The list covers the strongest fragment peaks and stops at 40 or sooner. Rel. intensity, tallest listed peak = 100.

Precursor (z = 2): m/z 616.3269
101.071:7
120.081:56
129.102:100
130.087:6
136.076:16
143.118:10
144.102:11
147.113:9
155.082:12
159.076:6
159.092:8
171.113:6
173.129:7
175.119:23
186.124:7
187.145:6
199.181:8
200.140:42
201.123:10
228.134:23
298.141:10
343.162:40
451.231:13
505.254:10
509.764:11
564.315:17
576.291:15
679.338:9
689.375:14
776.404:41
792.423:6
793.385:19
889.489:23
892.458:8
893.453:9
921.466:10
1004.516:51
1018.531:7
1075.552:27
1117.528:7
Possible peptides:
#1 [Carbamidomethyl]-VADISLASWGR, 0.80
#2 something else, 0.20
Annotation: 175.12 [y1], 505.25 [y4], 576.29 [y5], 689.38 [y6], 776.40 [y7], 889.49 [y8], 1004.52 [y9], 1075.55 [y10], 228.13 [b2], 343.16 [b3], 129.10 [a1], 200.14 [a2], 159.08 [int AS], 173.13 [int IS-CO], 201.12 [int IS], 159.09 [imm W]

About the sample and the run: The sample was taken from Equus caballus. The study examines how the proteome and transcriptome of the equine embryo change during maternal recognition of pregnancy. Embryos were collected by uterine flushing from mares on days 10 to 13 after ovulation, and proteins were compared mainly between small (≤5 mm) and large (≥7 mm) embryos. Sample details: material: embryo (conceptus). Digestion was done with trypsin. Acquisition details: instrument Q Exactive HF, fragmentation HCD.